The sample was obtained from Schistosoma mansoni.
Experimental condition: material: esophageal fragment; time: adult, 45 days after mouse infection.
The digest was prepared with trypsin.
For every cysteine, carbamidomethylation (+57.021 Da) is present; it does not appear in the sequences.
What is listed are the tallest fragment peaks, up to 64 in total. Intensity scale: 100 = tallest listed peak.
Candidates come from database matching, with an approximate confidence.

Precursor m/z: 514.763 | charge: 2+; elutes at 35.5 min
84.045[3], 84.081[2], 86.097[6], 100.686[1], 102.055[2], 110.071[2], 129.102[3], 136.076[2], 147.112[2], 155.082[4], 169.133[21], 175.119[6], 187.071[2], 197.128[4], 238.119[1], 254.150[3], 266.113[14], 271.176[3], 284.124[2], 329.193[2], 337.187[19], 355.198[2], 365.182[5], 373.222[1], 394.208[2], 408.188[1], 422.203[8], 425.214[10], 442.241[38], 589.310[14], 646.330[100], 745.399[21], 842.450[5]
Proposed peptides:
1) EGPVGFP[+15.9949]GPR: probable, 90%
Calculated monoisotopic mass: 1027.5087 Da
Cleavages seen: 7 of 9
Precursor neutral mass: 1027.511 Da
Peak annotations: 175.119 (y1), 329.193 (y3), 442.241 (y4), 589.310 (y5), 646.330 (y6), 745.399 (y7), 842.450 (y8), 187.071 (b2), 284.124 (b3), 425.214 (y4-NH3), 266.113 (b3-H2O), 365.182 (b4-H2O), 422.203 (b5-H2O), 102.055 (a1), 155.082 (internal GP), 169.133 (internal PV-CO), 197.128 (internal PV), 254.150 (internal GPV), 84.045 (imm(E-H2O))